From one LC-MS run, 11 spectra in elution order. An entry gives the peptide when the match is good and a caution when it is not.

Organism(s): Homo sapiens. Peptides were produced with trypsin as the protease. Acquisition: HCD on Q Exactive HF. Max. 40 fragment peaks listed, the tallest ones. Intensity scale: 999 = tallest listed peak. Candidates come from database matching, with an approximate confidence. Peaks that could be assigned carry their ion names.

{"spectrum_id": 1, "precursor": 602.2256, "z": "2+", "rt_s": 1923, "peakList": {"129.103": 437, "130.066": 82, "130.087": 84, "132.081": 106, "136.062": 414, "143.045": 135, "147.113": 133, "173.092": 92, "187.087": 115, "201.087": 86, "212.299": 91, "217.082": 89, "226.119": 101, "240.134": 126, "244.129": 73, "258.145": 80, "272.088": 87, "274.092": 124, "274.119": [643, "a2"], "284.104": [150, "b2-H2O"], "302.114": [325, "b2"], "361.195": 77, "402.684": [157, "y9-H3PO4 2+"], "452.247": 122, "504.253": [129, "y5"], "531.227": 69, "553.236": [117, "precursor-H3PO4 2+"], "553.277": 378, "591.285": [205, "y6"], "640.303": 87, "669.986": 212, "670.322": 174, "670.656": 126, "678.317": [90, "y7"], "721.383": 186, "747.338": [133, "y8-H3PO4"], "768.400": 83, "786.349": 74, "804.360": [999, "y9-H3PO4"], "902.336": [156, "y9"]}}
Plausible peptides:
1. DWGS[Phospho]SSGSQGR | probable, 95%

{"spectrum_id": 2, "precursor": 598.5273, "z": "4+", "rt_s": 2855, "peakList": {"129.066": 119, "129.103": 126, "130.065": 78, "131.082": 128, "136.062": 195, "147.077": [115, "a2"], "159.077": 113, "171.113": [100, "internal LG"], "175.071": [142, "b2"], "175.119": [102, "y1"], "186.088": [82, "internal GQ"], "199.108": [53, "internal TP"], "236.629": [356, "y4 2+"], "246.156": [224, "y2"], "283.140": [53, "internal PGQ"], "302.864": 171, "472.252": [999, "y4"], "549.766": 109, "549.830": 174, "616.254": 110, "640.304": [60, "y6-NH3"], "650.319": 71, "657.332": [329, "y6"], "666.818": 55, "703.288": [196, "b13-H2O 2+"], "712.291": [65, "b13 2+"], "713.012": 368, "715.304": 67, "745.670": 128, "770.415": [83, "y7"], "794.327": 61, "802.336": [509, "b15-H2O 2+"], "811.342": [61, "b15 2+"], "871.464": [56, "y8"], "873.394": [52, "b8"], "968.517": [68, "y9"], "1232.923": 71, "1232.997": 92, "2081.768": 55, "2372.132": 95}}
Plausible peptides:
1. SSPVNNHHS[Phospho]PGQTPTLGQPEAR | favoured, 65%
2. SSPVNNHHSPGQT[Phospho]PTLGQPEAR | outside chance, 25%

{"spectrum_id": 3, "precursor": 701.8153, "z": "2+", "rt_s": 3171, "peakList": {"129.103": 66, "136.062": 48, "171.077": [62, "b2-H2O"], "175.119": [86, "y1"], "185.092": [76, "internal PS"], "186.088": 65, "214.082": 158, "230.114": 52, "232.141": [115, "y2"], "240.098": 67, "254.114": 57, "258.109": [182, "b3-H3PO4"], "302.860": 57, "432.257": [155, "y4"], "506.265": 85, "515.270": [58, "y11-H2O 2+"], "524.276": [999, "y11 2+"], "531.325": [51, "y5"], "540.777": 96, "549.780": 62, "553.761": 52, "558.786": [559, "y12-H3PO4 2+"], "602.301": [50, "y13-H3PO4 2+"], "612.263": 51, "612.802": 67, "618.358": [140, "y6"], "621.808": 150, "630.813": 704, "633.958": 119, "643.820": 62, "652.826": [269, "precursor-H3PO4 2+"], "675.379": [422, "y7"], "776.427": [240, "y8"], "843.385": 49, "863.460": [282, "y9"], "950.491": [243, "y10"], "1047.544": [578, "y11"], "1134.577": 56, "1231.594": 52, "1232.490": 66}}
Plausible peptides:
1. TSS[Phospho]PSSTGSVSLGR | uncertain, 60%
2. TS[Phospho]SPSSTGSVSLGR | outside chance, 30%
3. T[Phospho]SSPSSTGSVSLGR | outside chance, 10%

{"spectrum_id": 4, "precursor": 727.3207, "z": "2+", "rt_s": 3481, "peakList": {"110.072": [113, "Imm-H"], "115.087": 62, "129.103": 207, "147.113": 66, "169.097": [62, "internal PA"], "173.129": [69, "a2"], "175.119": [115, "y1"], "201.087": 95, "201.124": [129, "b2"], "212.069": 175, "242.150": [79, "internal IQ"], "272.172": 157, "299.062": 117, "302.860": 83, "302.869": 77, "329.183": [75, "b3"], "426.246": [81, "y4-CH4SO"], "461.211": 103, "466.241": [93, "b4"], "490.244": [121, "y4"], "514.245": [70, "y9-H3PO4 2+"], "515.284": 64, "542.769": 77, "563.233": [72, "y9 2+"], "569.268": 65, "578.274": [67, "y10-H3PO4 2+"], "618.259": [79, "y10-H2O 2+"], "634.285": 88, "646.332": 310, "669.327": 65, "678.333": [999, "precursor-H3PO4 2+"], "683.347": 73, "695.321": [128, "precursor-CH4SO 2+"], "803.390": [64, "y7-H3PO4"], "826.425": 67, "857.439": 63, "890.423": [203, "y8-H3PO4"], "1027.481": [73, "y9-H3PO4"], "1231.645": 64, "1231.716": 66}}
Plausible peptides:
1. SIQHSIS[Phospho]MPAM[Oxidation]R | favoured, 80%
2. SIQHS[Phospho]ISMPAM[Oxidation]R | outside chance, 15%

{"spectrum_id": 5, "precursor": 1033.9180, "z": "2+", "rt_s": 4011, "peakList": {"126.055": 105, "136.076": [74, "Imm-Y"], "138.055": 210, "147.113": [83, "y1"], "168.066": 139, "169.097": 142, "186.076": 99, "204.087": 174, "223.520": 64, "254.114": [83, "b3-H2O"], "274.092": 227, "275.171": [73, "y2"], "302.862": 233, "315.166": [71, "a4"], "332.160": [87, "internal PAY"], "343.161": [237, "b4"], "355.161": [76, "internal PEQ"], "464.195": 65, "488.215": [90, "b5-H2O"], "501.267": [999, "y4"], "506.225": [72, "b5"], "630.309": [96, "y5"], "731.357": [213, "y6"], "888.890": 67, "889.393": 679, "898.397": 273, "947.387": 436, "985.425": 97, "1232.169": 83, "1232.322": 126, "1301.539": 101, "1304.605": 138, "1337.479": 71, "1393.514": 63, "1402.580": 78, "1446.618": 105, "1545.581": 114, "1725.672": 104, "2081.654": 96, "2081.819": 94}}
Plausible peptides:
1. SSPAYC[Carbamidomethyl]TS[Phospho]SSDITEPEQK | outside chance, 30%
2. SSPAYC[Carbamidomethyl]TSSS[Phospho]DITEPEQK | outside chance, 25%
3. SSPAYC[Carbamidomethyl]TSS[Phospho]SDITEPEQK | outside chance, 20%
4. SSPAYC[Carbamidomethyl]T[Phospho]SSSDITEPEQK | outside chance, 10%

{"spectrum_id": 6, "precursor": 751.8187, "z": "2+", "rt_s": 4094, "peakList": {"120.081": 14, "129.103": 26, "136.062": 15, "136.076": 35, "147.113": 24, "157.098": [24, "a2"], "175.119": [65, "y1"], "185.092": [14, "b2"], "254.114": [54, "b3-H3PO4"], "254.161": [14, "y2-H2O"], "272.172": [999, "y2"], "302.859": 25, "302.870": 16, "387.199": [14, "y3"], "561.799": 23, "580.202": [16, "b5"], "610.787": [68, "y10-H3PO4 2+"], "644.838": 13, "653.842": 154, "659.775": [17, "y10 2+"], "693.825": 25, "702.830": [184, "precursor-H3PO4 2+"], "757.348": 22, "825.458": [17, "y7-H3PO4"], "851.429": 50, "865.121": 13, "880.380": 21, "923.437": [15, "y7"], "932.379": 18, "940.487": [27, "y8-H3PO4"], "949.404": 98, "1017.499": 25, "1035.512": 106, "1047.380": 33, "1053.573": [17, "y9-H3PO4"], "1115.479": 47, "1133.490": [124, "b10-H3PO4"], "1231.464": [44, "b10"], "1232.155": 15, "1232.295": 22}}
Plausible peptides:
1. SPS[Phospho]IDS[Phospho]IQKDPR | secure, 99%

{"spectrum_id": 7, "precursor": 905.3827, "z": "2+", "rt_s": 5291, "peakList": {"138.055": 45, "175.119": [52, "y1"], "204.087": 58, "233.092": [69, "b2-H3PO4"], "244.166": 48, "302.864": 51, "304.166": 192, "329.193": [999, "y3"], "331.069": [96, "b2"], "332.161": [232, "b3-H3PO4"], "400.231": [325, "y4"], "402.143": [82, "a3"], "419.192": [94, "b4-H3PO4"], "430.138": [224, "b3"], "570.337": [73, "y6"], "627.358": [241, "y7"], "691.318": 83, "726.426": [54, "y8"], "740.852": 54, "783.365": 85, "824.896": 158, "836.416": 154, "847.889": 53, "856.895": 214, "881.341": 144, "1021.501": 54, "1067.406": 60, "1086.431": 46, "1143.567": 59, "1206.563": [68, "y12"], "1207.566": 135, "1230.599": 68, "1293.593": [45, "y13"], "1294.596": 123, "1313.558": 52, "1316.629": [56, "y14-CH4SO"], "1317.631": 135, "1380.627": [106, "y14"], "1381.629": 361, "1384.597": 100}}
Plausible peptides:
1. S[Phospho]YVSSGEM[Oxidation]M[Oxidation]VGGLAPGR | secure, 99%

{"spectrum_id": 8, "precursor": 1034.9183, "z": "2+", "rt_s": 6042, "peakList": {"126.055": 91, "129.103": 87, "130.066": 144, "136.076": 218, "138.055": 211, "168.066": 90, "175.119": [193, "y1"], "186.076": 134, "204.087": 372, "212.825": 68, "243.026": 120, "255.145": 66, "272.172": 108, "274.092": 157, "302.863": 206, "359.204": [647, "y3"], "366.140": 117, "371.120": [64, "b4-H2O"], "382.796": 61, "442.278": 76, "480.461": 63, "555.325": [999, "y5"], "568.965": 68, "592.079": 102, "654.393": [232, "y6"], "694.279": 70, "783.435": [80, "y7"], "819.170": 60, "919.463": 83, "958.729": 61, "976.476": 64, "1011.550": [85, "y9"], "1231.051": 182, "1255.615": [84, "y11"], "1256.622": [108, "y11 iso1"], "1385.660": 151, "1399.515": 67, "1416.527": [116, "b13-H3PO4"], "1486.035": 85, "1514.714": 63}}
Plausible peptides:
1. GDSES[Phospho]EEDEDLEVPVPSR | uncertain, 60%
2. GDS[Phospho]ESEEDEDLEVPVPSR | outside chance, 25%

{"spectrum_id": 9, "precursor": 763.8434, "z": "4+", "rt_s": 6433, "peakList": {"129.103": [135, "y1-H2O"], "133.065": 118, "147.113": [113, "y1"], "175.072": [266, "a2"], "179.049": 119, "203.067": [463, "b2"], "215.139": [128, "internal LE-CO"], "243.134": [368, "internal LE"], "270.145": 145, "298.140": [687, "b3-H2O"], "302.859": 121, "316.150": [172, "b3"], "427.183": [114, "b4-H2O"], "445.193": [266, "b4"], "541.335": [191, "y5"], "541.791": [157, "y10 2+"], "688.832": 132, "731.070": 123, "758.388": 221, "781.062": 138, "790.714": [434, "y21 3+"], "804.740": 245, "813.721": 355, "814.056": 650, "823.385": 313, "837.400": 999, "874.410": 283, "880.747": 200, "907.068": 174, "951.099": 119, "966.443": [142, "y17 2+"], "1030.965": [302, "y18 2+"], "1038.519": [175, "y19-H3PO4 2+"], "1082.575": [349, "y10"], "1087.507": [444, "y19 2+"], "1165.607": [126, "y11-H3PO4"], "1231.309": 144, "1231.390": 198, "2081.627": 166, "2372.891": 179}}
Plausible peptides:
1. DSLEAS[Phospho]PVLEDNSSHKT[Phospho]PDSLEPSPLK | favoured, 75%
2. DSLEAS[Phospho]PVLEDNS[Phospho]SHKTPDSLEPSPLK | outside chance, 5%
3. DSLEAS[Phospho]PVLEDNSS[Phospho]HKTPDSLEPSPLK | outside chance, 5%

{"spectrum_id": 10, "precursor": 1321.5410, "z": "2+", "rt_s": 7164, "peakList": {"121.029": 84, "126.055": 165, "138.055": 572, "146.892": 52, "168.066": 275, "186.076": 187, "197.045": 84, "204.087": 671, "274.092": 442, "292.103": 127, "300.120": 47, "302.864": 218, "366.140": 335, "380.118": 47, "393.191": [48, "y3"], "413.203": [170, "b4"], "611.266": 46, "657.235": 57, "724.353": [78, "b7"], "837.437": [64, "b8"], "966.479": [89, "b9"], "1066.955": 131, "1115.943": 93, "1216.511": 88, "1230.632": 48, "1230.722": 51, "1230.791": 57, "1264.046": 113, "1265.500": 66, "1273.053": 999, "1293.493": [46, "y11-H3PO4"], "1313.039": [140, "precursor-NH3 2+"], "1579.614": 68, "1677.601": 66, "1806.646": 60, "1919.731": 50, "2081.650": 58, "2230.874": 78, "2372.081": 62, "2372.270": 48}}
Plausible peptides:
1. LPSDPDVLEGEVT[Phospho]DEDEEAEMSR | uncertain, 45%
2. LPSDPDVLEGEVTDEDEEAEMS[Phospho]R | uncertain, 45%

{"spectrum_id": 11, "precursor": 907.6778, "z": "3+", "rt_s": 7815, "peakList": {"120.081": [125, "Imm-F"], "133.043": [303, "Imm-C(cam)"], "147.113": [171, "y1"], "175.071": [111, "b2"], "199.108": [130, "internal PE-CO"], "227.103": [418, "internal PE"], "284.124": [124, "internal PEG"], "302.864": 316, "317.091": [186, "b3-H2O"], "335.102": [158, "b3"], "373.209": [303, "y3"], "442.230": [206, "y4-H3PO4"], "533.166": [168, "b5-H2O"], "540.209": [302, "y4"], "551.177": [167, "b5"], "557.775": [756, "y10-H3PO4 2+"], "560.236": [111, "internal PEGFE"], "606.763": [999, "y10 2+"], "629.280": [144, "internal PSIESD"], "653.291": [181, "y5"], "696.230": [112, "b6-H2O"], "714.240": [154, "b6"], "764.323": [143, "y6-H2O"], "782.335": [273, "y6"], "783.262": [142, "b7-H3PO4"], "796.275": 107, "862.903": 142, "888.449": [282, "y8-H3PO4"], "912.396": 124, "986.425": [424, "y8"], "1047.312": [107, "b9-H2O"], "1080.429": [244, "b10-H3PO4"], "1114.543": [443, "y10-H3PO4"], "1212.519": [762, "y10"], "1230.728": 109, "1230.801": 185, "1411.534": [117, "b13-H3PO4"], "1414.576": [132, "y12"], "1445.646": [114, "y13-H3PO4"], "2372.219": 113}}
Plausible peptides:
1. SSC[Carbamidomethyl]SEYS[Phospho]PSIESDPEGFEIS[Phospho]PEK | probable, 95%
2. SSC[Carbamidomethyl]SEYSPS[Phospho]IESDPEGFEIS[Phospho]PEK | outside chance, 5%